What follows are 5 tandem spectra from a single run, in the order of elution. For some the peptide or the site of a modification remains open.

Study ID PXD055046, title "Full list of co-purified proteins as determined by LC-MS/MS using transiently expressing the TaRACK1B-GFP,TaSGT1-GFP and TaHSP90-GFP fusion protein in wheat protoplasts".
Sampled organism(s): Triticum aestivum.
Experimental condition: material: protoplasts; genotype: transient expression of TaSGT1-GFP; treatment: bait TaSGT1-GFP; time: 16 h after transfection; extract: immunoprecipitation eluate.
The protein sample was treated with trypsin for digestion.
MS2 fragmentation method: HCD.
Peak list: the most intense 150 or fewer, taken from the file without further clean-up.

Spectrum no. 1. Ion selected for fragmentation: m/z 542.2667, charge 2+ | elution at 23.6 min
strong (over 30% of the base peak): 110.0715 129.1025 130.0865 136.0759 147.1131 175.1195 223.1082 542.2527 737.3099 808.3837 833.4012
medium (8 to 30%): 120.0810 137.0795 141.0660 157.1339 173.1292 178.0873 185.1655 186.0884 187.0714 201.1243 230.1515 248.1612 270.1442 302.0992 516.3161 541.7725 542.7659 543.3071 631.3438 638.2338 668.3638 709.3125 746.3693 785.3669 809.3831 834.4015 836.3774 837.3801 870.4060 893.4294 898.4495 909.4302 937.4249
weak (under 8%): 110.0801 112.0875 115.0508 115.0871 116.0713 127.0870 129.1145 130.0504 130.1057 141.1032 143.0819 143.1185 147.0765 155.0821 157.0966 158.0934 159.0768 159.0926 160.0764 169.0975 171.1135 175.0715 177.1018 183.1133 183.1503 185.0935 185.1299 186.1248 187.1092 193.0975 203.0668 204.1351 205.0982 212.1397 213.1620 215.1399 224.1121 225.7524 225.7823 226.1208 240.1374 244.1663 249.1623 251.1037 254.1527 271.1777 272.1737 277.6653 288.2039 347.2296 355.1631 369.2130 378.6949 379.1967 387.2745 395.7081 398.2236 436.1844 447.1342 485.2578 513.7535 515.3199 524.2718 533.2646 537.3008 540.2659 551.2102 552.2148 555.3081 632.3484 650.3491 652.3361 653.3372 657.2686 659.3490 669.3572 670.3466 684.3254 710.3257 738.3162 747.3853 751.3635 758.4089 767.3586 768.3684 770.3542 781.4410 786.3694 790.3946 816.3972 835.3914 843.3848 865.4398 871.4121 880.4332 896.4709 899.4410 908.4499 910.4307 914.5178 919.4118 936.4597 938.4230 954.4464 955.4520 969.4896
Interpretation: GGAIDDSVVTK, carrying a sodium ion in place of a proton (+21.982 Da) at an undetermined site
Confidence in the match: 90%
Precursor neutral mass: 1082.519 Da
Interpreted peaks:
147.1131 → y1
248.1612 → y2
347.2296 → y3
785.3669 → y7
898.4495 → y8
969.4896 → y9
513.7535 → y10++
115.0508 → b2
186.0884 → b3
436.1844 → b5
551.2102 → b6
737.3099 → b8
836.3774 → b9
937.4249 → b10
129.1025 → y1-H2O
130.0865 → y1-NH3
230.1515 → y2-H2O
515.3199 → y5-H2O
767.3586 → y7-H2O
880.4332 → y8-H2O
919.4118 → b10-H2O
158.0934 → a3
709.3125 → a8
808.3837 → a9
909.4302 → a10
533.2646 → p-H2O++
249.1623 → y2 M+1
552.2148 → b6 M+1
738.3162 → b8 M+1
768.3684 → y7-H2O M+1
786.3694 → y7 M+1
809.3831 → a9 M+1
837.3801 → b9 M+1
910.4307 → a10 M+1
938.4230 → b10 M+1

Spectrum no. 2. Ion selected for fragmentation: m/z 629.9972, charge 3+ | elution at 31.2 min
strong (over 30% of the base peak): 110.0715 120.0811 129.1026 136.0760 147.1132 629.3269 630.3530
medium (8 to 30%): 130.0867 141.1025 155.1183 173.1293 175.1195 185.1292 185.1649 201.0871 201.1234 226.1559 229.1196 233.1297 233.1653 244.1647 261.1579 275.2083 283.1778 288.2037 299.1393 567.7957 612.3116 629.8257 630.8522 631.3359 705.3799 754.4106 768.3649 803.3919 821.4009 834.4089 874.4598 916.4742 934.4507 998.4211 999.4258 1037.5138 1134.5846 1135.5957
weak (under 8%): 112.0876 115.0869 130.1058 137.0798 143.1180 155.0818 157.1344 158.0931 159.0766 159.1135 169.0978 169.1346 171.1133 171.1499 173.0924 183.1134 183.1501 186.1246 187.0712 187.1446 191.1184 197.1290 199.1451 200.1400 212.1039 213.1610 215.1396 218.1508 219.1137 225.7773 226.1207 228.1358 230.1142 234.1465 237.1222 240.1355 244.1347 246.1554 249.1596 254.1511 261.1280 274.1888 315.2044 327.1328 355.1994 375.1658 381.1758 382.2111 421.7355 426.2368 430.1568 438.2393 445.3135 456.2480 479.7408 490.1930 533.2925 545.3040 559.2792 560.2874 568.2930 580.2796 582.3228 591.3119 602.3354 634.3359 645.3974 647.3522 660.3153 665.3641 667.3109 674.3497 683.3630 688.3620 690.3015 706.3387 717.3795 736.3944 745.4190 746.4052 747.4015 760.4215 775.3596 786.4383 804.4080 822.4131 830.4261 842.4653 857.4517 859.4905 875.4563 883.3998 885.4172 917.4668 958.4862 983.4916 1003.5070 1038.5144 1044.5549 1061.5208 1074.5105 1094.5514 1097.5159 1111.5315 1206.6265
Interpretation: GATVGT(-h2o)LTAPYNDAEAVKK
Confidence in the match: 40%
Not ruled out: GATVGTLT(-h2o)APYNDAEAVKK (confidence 40%)
The peaks do not settle the modification site.
Precursor neutral mass: 1886.970 Da
Interpreted peaks (best match):
147.1132 → y1
275.2083 → y2
445.3135 → y4
645.3974 → y6
760.4215 → y7
874.4598 → y8
1037.5138 → y9
1134.5846 → y10
567.7957 → y10++
230.1142 → b3
582.3228 → b7
683.3630 → b8
754.4106 → b9
129.1026 → y1-H2O
130.0867 → y1-NH3
857.4517 → y8-NH3
559.2792 → y10-NH3++
212.1039 → b3-H2O
665.3641 → b8-H2O
736.3944 → b9-H2O
1111.5315 → b12-NH3
240.1355 → internal VGT(-h2o)
254.1511 → internal GT(-h2o)L
355.1994 → internal GT(-h2o)LT
375.1658 → internal PYN
430.1568 → internal NDAE
490.1930 → internal PYND
136.0760 → imm(Y)
130.1058 → y1-H2O M+1
137.0798 → imm(Y) M+1
568.2930 → y10++ M+1
875.4563 → y8 M+1
1038.5144 → y9 M+1
1135.5957 → y10 M+1

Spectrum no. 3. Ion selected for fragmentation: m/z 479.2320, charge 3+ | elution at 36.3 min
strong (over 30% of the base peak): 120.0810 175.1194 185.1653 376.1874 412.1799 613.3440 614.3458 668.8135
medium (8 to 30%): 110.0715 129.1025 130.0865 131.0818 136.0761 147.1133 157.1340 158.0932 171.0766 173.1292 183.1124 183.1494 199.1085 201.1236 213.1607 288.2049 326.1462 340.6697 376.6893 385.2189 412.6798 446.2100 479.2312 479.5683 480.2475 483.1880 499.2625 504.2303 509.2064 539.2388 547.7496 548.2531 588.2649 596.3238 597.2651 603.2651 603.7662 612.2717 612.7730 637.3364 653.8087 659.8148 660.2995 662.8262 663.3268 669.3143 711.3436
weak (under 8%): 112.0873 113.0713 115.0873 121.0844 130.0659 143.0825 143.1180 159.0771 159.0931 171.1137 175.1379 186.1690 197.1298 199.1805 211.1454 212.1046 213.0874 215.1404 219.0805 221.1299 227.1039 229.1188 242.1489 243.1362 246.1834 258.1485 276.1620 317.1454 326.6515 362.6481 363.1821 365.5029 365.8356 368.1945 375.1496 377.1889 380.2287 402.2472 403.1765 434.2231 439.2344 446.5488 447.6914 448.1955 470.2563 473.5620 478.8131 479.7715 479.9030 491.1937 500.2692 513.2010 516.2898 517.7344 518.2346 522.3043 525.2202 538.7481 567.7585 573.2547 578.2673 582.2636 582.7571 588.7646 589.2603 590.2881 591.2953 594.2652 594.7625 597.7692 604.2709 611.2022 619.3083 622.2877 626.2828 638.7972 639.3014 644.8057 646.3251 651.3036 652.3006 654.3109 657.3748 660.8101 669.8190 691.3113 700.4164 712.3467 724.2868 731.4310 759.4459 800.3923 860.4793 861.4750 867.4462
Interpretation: VLESLGADPNNIR and a calcium ion in place of two protons (+37.947 Da), position not fixed by the fragments
Confidence in the match: 90%
Precursor neutral mass: 1434.674 Da
Interpreted peaks:
175.1194 → y1
288.2049 → y2
402.2472 → y3
516.2898 → y4
613.3440 → y5
447.6914 → y8++
504.2303 → y9++
547.7496 → y10++
365.5029 → y10+++
612.2717 → y11++
668.8135 → y12++
446.2100 → y12+++
213.1607 → b2
158.0932 → y1-NH3
385.2189 → y3-NH3
499.2625 → y4-NH3
375.1496 → y6-NH3++
538.7481 → y10-H2O++
539.2388 → y10-NH3++
603.2651 → y11-H2O++
659.8148 → y12-H2O++
660.2995 → y12-NH3++
185.1653 → a2
473.5620 → p-NH3+++
479.2312 → p+++
242.1489 → internal LGA
326.1462 → internal PNN
439.2344 → internal PNNI
112.0873 → imm(R-NH3)
186.1690 → a2 M+1
365.8356 → y10+++ M+1
446.5488 → y12+++ M+1
448.1955 → y8++ M+1
479.5683 → p+++ M+1
479.9030 → p+++ M+2
500.2692 → y4-NH3 M+1
548.2531 → y10++ M+1
603.7662 → y11-H2O++ M+1
604.2709 → y11-H2O++ M+2
612.7730 → y11++ M+1
614.3458 → y5 M+1
669.3143 → y12++ M+1
669.8190 → y12++ M+2

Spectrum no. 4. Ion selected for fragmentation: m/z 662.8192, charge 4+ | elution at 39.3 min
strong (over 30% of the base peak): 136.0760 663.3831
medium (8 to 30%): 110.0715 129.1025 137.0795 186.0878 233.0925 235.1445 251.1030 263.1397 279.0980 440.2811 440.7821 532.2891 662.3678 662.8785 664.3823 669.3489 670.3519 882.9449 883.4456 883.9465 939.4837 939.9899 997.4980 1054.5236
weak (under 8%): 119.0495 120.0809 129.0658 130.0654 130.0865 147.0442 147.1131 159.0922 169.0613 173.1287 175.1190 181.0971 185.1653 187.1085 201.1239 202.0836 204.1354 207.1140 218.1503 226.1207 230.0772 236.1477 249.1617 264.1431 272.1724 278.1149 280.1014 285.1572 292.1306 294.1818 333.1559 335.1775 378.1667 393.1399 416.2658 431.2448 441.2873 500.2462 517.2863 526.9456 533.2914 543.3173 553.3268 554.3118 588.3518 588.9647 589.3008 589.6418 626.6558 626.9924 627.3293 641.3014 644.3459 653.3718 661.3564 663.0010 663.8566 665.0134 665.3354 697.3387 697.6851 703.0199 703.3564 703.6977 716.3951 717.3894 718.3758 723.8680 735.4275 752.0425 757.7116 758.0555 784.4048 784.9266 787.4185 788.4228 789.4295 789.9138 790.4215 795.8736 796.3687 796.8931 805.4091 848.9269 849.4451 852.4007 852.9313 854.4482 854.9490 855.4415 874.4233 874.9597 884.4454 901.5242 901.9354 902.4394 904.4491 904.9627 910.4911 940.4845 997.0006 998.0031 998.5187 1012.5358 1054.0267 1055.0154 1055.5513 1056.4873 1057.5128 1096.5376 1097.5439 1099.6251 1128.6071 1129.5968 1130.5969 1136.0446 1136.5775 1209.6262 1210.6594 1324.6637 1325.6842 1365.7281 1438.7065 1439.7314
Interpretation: YDVYNDLGEGRPVLGGSADHPYPR isolated at M+1
Confidence in the match: 98%
Monoisotopic mass: 2646.2463 Da | Share of listed intensity explained: 50% | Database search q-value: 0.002 | Precursor neutral mass: 2647.248 Da (M+1 peak) | Stretches of unproven order: Y1-D2, G8-E9, G10-L14, G15-D19, P21-Y22
Interpreted peaks:
175.1190 → y1
272.1724 → y2
532.2891 → y4
669.3489 → y5
335.1775 → y5++
1056.4873 → y10
789.9138 → y15++
526.9456 → y15+++
882.9449 → y17++
588.9647 → y17+++
939.4837 → y18++
626.6558 → y18+++
997.0006 → y19++
1054.0267 → y20++
703.0199 → y20+++
279.0980 → b2
378.1667 → b3
874.4233 → y17-NH3++
251.1030 → a2
202.0836 → internal GGS
230.0772 → internal ND
235.1445 → internal VY-CO
263.1397 → internal VY
278.1149 → internal YN
393.1399 → internal YND
110.0715 → imm(H)
136.0760 → imm(Y)
137.0795 → imm(Y) M+1
236.1477 → internal VY-CO M+1
264.1431 → internal VY M+1
280.1014 → b2 M+1
533.2914 → y4 M+1
589.3008 → y17+++ M+1
626.9924 → y18+++ M+1
627.3293 → y18+++ M+2
670.3519 → y5 M+1
703.3564 → y20+++ M+1
790.4215 → y15++ M+1
883.4456 → y17++ M+1
883.9465 → y17++ M+2
884.4454 → y17++ M+3
939.9899 → y18++ M+1
940.4845 → y18++ M+2
997.4980 → y19++ M+1
998.0031 → y19++ M+2
1054.5236 → y20++ M+1

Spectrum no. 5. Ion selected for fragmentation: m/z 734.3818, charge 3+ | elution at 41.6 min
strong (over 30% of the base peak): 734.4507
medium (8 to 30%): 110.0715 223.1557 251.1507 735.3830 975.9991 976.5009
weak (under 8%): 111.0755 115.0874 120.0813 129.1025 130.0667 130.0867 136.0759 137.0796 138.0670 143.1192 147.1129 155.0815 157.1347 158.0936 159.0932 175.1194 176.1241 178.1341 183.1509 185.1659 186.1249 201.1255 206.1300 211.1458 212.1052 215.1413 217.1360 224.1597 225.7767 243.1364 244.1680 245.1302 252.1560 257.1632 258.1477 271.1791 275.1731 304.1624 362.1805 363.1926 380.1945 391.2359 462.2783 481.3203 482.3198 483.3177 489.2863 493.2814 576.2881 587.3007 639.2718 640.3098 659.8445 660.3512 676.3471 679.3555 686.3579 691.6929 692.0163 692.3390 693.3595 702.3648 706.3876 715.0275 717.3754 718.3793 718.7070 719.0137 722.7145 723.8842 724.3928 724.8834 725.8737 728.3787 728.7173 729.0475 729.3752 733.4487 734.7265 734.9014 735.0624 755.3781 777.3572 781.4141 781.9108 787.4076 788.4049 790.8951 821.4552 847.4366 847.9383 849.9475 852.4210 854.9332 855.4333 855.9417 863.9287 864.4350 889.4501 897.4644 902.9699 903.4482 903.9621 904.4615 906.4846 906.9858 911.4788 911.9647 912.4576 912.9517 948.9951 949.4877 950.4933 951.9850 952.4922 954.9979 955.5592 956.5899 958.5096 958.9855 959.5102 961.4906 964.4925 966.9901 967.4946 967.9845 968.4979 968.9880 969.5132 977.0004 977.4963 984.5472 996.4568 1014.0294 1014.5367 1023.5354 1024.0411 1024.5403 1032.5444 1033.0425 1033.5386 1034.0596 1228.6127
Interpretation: HIEIFDVASPDRPVQISQK with a sodium ion in place of a proton (+21.982 Da); the site is not settled
Confidence in the match: 90%
From protein: Dipeptidylpeptidase IV N-terminal domain-containing protein (CFC21_106416, A0A9R1MDZ2) | Organism: Triticum aestivum | Precursor neutral mass: 2200.124 Da
Interpreted peaks:
147.1129 → y1
275.1731 → y2
955.5592 → y8
723.8842 → y13++
781.4141 → y14++
854.9332 → y15++
911.4788 → y16++
975.9991 → y17++
1032.5444 → y18++
251.1507 → b2
380.1945 → b3
493.2814 → b4
755.3781 → b6
863.9287 → b15++
129.1025 → y1-H2O
130.0867 → y1-NH3
257.1632 → y2-H2O
258.1477 → y2-NH3
391.2359 → y7-H2O++
902.9699 → y16-NH3++
966.9901 → y17-H2O++
967.4946 → y17-NH3++
1023.5354 → y18-H2O++
362.1805 → b3-H2O
790.8951 → b14-H2O++
911.9647 → b16-NH3++
954.9979 → b17-H2O++
223.1557 → a2
728.3787 → p-H2O+++
201.1255 → internal IS
215.1413 → internal IE-CO
243.1364 → internal IE
110.0715 → imm(H)
120.0813 → imm(F)
111.0755 → imm(H) M+1
224.1597 → a2 M+1
252.1560 → b2 M+1
728.7173 → p-H2O+++ M+1
729.0475 → p-H2O+++ M+2
729.3752 → p-H2O+++ M+3
781.9108 → y14++ M+1
855.4333 → y15++ M+1
855.9417 → y15++ M+2
864.4350 → b15++ M+1
976.5009 → y17++ M+1
977.0004 → y17++ M+2
977.4963 → y17++ M+3
1024.0411 → y18-H2O++ M+1
1024.5403 → y18-H2O++ M+2
1033.0425 → y18++ M+1
1033.5386 → y18++ M+2